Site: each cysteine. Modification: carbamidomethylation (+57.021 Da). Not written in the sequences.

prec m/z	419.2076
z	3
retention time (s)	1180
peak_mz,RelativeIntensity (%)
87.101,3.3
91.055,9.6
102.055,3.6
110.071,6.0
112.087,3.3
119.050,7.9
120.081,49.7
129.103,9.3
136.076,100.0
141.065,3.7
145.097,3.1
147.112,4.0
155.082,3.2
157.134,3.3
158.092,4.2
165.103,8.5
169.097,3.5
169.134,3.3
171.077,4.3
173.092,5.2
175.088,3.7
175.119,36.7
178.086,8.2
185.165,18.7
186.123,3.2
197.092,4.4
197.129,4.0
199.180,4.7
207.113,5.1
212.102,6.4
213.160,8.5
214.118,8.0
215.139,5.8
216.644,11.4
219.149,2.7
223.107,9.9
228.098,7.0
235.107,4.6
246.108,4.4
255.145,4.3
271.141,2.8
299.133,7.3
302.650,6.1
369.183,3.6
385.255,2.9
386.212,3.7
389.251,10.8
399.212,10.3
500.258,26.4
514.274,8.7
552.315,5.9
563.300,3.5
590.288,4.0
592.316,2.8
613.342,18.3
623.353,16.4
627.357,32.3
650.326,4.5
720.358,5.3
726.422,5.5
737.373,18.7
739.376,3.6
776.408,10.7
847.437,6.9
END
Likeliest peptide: YSGTAYLTSHR
Assignment confidence: 0.99
Next best: none in contention
Chemical formula: C55H82N16O18 | Precursor mass error: +1.3 ppm | Bond coverage: 6 of 10 | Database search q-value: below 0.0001 | Order not fixed by the main ion series: Y1-T4, S9-H10
Marked peaks: 175.12 y1, 399.21 y3, 500.26 y4, 613.34 y5, 776.41 y6, 847.44 y7, 158.09 y1-NH3, 223.11 a2, 228.10 int SGT-H2O, 246.11 int SGT, 110.07 imm. H, 112.09 imm. R-NH3, 136.08 imm. Y

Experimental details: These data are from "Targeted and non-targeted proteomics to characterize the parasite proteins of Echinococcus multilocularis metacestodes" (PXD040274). The sample was taken from Echinococcus multilocularis. Proteins were digested with trypsin. Tandem mass spectra were obtained by HCD.